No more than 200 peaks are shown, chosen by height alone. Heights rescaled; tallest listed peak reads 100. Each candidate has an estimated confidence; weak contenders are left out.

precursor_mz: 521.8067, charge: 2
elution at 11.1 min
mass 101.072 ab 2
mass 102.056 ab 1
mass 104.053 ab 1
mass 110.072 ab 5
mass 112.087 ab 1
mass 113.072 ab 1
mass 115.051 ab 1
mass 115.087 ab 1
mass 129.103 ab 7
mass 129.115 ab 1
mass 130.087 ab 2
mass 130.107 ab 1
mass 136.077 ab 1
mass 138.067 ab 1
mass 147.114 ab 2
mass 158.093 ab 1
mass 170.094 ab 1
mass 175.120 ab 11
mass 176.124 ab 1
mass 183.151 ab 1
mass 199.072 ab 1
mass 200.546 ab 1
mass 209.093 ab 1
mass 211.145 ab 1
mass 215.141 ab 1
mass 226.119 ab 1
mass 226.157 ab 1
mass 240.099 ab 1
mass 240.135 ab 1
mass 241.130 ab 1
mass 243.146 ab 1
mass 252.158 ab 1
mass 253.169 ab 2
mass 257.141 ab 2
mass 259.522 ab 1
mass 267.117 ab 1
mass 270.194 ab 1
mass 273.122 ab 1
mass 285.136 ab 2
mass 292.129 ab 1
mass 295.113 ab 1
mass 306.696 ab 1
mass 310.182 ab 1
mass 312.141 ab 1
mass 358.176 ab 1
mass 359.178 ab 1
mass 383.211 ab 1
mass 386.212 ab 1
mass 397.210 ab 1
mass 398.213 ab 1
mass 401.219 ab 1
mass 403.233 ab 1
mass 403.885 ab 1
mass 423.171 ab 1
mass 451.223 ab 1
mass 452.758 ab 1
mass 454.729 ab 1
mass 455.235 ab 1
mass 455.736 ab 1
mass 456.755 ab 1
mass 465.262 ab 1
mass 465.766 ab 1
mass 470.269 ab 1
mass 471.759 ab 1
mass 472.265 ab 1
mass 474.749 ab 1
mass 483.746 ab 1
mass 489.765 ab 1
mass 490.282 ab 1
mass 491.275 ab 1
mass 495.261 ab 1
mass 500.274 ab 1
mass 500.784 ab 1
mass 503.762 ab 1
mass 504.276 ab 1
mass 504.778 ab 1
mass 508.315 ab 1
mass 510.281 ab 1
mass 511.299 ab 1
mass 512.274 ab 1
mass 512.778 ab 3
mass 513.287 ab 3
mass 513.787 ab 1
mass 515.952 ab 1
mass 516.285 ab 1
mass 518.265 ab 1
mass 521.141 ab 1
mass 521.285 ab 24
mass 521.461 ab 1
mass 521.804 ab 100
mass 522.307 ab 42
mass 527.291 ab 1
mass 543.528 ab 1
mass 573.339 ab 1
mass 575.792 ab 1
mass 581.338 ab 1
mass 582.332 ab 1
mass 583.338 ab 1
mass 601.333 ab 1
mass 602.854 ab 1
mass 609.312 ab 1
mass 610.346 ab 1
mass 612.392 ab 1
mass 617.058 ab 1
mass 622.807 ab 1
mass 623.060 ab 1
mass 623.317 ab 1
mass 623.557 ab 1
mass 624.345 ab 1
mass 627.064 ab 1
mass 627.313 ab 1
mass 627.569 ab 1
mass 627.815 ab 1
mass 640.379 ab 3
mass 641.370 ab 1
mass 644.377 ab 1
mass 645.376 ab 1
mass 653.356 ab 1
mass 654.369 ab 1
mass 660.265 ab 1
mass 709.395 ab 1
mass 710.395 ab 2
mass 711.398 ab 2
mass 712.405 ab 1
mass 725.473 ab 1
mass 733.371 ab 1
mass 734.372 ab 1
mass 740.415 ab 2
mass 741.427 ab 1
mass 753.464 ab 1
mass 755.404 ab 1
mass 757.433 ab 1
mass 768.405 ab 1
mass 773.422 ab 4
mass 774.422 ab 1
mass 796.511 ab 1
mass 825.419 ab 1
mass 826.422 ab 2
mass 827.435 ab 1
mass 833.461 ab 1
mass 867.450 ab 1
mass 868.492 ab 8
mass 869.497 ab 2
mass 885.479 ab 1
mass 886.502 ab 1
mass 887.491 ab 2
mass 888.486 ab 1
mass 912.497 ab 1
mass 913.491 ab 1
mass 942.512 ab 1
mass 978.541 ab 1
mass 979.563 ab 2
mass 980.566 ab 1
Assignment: LREAGIIDR
Reliability: 0.99
Competing matches: n/a
Modified residues: none; Precursor error: +5.5 ppm; Intensity explained: 59%; Cleavages seen: 8 of 8; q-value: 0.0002; Protein match: 2Fe-2S ferredoxin-type iron-sulfur binding domain protein (DEACI_1302, A0A8S0WPD4); Location: 460-468
Explained peaks: 175.12 = y1, 403.23 = y3, 573.34 = y5, 644.38 = y6, 773.42 = y7, 465.26 = y8^2, 270.19 = b2, 470.27 = b4, 527.29 = b5, 640.38 = b6, 753.46 = b7, 868.49 = b8, 158.09 = y1-NH3, 273.12 = y2-NH3, 386.21 = y3-NH3, 755.40 = y7-H2O, 912.50 = y8-NH3, 456.76 = y8-NH3^2, 253.17 = b2-NH3, 725.47 = a7, 513.29 = p-NH3^2, 521.80 = p^2, 102.06 = imm(E), 112.09 = imm(R-NH3), 129.12 = imm(R), 176.12 = y1+i, 465.77 = y8^2+i, 513.79 = p-NH3^2+i, 522.31 = p^2+i, 774.42 = y7+i, 869.50 = b8+i

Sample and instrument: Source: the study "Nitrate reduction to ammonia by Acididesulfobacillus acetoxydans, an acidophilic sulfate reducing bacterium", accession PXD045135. The material is from Acididesulfobacillus acetoxydans. Experimental condition: strain: DSM 29876; material: cells; medium: anoxic basal medium with glycerol and yeast extract; time: mid-exponential phase; treatment: nitrate as electron acceptor (20 mM nitrate). The protease here was trypsin. The fragmentation method was HCD, and the measurements were made on Orbitrap Exploris 480.